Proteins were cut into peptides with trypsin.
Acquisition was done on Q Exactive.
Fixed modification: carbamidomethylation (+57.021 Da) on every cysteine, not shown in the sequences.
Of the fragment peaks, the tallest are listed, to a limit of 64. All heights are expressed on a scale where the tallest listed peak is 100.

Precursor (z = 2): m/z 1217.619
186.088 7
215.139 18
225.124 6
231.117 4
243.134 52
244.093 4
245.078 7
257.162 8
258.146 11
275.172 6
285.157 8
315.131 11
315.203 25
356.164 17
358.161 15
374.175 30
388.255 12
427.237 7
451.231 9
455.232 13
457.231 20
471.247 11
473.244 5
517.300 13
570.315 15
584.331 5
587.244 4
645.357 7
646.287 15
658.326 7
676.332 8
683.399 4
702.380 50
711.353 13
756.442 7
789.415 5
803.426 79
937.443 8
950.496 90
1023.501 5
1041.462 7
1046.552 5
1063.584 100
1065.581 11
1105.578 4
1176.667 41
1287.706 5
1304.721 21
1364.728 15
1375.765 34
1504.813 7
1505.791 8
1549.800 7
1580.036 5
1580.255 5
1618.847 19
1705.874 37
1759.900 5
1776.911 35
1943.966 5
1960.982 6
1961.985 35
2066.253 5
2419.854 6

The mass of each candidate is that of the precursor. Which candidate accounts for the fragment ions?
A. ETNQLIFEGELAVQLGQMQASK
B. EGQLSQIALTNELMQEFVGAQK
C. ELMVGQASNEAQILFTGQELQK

Candidate C.

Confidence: almost certain, 99%
Peak annotations:
| m/z | ion |
|---|---|
| 1063.58 | y9 |
| 950.50 | y8 |
| 803.43 | y7 |
| 243.13 | b2 |
| 702.38 | y6 |
| 1176.67 | y10 |
| 1705.87 | y15 |
| 1961.99 | y18 |
| 1776.91 | y16 |
| 1375.77 | y12 |
| 374.18 | b3 |
| 1304.72 | y11 |
| 1618.85 | y14 |
| 215.14 | a2 |
| 356.16 | b3-H2O |
| 711.35 | b7-H2O |
| 517.30 | y4 |
| 455.23 | b4-H2O |
| 388.26 | y3 |
| 315.13 | int(NEA) |
| 258.15 | y2-NH3 |
| 285.16 | int(VGQ) |
| 257.16 | y2-H2O |
| 1504.81 | y13 |
| 645.36 | y5 |
| 1041.46 | b10-H2O |
| 186.09 | int(GQ) |
| 658.33 | b6 |
| 225.12 | b2-H2O |
| 275.17 | y2 |
| 1046.55 | y9-NH3 |
| 473.24 | b4 |
| 1759.90 | y16-NH3 |
| 1287.71 | y11-NH3 |
| 1943.97 | y18-H2O |
| 231.12 | int(MV) |
| 244.09 | int(NE) |